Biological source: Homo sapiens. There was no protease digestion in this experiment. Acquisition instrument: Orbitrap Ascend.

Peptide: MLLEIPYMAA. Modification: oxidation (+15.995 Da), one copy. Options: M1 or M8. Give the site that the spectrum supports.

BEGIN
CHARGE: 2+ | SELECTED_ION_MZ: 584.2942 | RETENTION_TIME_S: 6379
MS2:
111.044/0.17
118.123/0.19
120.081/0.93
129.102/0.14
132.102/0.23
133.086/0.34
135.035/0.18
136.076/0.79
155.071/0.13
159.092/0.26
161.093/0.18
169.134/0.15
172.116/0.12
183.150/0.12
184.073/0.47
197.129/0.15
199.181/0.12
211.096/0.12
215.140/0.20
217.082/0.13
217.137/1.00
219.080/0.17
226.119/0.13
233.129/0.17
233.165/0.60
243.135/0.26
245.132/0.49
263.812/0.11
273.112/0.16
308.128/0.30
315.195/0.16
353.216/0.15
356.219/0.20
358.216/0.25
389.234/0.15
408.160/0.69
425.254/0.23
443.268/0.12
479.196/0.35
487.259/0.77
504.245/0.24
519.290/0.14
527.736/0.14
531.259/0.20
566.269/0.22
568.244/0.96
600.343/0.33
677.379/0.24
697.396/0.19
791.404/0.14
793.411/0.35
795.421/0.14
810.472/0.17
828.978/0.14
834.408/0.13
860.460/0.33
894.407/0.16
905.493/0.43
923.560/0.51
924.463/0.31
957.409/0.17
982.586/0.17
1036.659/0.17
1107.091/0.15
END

The site is M8, and the peptide is written MLLEIPYM[Oxidation]AA. The ions b2 at 245.132, b4 at 487.259 and y5 at 568.244 fit M8 and not M1.

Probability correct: 0.99
Peak identities:
161.093,y2
308.128,y3
568.244,y5
245.132,b2
358.216,b3
487.259,b4
600.343,b5
697.396,b6
860.460,b7
504.245,y5-CH4SO
217.137,a2
356.219,int LLE
408.160,int PYM[Oxidation]
479.196,int PYM[Oxidation]A
136.076,imm Y